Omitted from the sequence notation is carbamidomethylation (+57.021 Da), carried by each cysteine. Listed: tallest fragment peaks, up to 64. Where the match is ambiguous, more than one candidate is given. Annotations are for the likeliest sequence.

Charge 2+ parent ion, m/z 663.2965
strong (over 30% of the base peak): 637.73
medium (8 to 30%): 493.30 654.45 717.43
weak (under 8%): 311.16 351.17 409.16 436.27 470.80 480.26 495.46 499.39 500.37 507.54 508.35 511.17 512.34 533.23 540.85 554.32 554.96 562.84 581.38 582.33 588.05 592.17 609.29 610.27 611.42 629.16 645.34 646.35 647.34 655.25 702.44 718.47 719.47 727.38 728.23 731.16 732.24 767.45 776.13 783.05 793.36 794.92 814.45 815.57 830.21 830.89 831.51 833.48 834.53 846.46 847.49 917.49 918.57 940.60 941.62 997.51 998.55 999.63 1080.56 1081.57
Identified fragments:
717.43  y7
846.46  y8 +E
917.49  y9 +A
1080.56  y10 +Y
409.16  b3 +NMY
480.26  b4 +A
609.29  b5 +E
654.45  precursor-18^2+
718.47  y7 13C
847.49  y8 13C
918.57  y9 13C
1081.57  y10 13C
Interpretation: NMYAEPLGAGM[+15.9949]R
Confidence in the match: probable, 90%
Calculated mass: 1324.5904 Da
Matched intensity: 18%
Source protein: Pyruvate dehydrogenase E1 component subunit alpha (CHLRE_07g337650v5, A0A2K3DKC3)
Position in protein: 367-378
Precursor neutral mass: 1324.578 Da

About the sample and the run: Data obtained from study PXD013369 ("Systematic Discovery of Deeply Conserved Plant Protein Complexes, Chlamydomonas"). Material from Chlamydomonas reinhardtii was analysed. Recorded for this sample: run type: fraction series; strain: UTEX 2337 (cell wall-less); material: whole cells; extract: nuclear extract (CelLytic PN kit); method: size exclusion fractionation (BioSep-SEC-s4000), Orbitrap Fusion; fraction: 34. The protein sample was treated with trypsin for digestion. Fragments were measured at unit resolution, so match them within 0.5 m/z.